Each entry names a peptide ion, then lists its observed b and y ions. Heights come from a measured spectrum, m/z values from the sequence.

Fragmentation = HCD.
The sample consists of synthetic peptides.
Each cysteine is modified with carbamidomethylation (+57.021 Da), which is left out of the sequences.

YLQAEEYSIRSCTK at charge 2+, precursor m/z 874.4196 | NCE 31
147.113 (17%) y1
248.160 (13%) y2
277.155 (47%) b2
405.213 (50%) b3
476.250 (19%) b4
495.223 (17%) y4
605.293 (8%) b5
636.798 (7%) y10++
651.324 (20%) y5
672.317 (16%) y11++
734.336 (8%) b6
736.346 (82%) y12++
764.408 (18%) y6
792.888 (48%) y13++
851.440 (60%) y7
1014.504 (70%) y8
1143.546 (66%) y9
1272.589 (79%) y10
1343.626 (100%) y11
1471.685 (37%) y12
1500.679 (8%) b12

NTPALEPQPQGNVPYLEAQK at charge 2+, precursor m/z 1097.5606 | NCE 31
147.113 (11%) y1
216.098 (12%) b2
275.171 (9%) y2
346.208 (17%) y3
384.188 (8%) b4
475.251 (14%) y4
497.272 (10%) b5
626.314 (19%) b6
672.351 (26%) y12++
784.907 (24%) y14++
848.451 (90%) y7
990.015 (31%) y18++
1118.584 (24%) y10
1343.695 (82%) y12
1346.670 (9%) b13
1568.807 (100%) y14

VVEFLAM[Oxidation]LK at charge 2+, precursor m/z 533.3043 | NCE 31
147.113 (3%) y1
199.144 (57%) b2
260.197 (6%) y2
296.180 (3%) y5++
328.187 (13%) b3
369.715 (1%) y6++
407.232 (16%) y3
475.255 (2%) b4
478.269 (35%) y4
591.353 (28%) y5
738.422 (45%) y6
867.464 (100%) y7
966.533 (13%) y8

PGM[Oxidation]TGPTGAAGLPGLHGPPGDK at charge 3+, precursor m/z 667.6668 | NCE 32
147.113 (31%) y1
155.081 (51%) b2
302.117 (25%) b3
354.177 (20%) y7++
416.214 (11%) y4
487.756 (83%) y10++
513.267 (48%) y5
570.288 (55%) y6
707.347 (25%) y7
715.308 (10%) b8
771.407 (12%) y17++
786.345 (16%) b9
820.431 (9%) y8
877.453 (12%) y9
914.404 (27%) b11
952.470 (9%) y21++
974.505 (100%) y10
1027.488 (11%) b12
1144.611 (13%) y12

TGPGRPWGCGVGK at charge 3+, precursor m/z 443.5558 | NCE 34
147.113 (37%) y1
159.076 (40%) b2
204.134 (64%) y2
260.631 (3%) y5++
303.203 (5%) y3
360.224 (11%) y4
430.708 (4%) y8++
508.758 (6%) y9++
520.255 (9%) y5
537.269 (93%) y10++
577.276 (21%) y6
585.795 (100%) y11++
614.306 (55%) y12++
860.408 (12%) y8

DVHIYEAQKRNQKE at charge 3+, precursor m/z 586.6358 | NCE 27
148.060 (15%) y1
215.103 (6%) b2
276.155 (6%) y2
352.162 (57%) b3
465.246 (17%) b4
465.759 (2%) y7++
501.278 (19%) y8++
565.799 (8%) y9++
628.309 (3%) b5
647.331 (78%) y10++
674.358 (2%) y5
677.847 (4%) b11++
703.873 (100%) y11++
741.876 (8%) b12++
757.352 (5%) b6
772.402 (54%) y12++
802.453 (2%) y6
805.924 (6%) b13++

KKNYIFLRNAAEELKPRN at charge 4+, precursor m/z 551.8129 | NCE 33
129.102 (100%) b2++
133.061 (6%) y1
193.611 (2%) y3++
257.197 (5%) b2
257.658 (5%) y4++
289.162 (1%) y2
314.200 (11%) y5++
371.240 (2%) b3
378.722 (4%) y6++
386.215 (83%) y3
416.912 (3%) b10+++
440.591 (1%) b11+++
443.243 (2%) y7++
478.762 (2%) y8++
514.310 (24%) y4
519.955 (2%) y13+++
534.303 (3%) b4
557.649 (4%) y14+++
571.302 (3%) y10++
589.346 (2%) b9++
612.004 (9%) y15+++
624.864 (7%) b10++
627.394 (14%) y5
647.388 (3%) b5
649.352 (5%) y11++
650.018 (22%) y16+++
660.383 (12%) b11++
692.716 (36%) y17+++
705.894 (5%) y12++
724.904 (22%) b12++
756.436 (8%) y6
779.428 (28%) y13++
789.425 (27%) b13++
835.970 (19%) y14++
845.967 (10%) b14++
885.479 (4%) y7
917.502 (13%) y15++
974.524 (11%) y16++
1027.553 (2%) y9

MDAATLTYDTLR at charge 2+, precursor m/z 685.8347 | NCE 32
175.119 (39%) y1
247.075 (67%) b2
288.203 (10%) y2
318.112 (73%) b3
389.149 (9%) b4
389.251 (36%) y3
490.197 (5%) b5
504.278 (9%) y4
667.341 (42%) y5
768.389 (100%) y6
881.473 (65%) y7
982.520 (79%) y8
1053.557 (29%) y9
1124.595 (23%) y10
1239.622 (14%) y11